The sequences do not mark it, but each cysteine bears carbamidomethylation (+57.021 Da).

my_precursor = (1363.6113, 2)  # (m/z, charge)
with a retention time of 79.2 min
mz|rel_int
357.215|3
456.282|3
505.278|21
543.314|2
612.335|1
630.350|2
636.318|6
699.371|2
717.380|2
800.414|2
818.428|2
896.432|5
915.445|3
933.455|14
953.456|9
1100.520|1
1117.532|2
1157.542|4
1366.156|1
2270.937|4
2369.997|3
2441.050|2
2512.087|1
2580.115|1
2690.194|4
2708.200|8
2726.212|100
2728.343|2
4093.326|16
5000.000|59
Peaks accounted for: {"y4": 505.278, "y5": 636.318, "y7": 896.432, "y8": 953.456, "y9": 1100.520, "y10": 1157.542, "y20": 2270.937, "y21": 2369.997, "y22": 2441.050, "y23": 2512.087, "b4": 357.215, "b5": 456.282, "b6": 543.314, "b7": 630.350, "b8": 717.380, "b9": 818.428, "b10": 933.455, "b12": 1117.532, "b24": 2580.115, "b7-H2O": 612.335, "b8-H2O": 699.371, "b9-H2O": 800.414, "b10-H2O": 915.445, "p": 2726.212}
Possible identities:
#1 TLAAVSSSTDPSCYEGFGPYMPNFK [secure]
Modified residues: only the fixed ones
Cleavages seen: 17 of 24
Measured neutral mass: 2725.208 Da

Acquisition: In terms of species, the sample is from Adineta vaga. The sample: material: whole animal soluble protein extract. The digesting enzyme was trypsin. Mass spectrometer used: timsTOF Pro.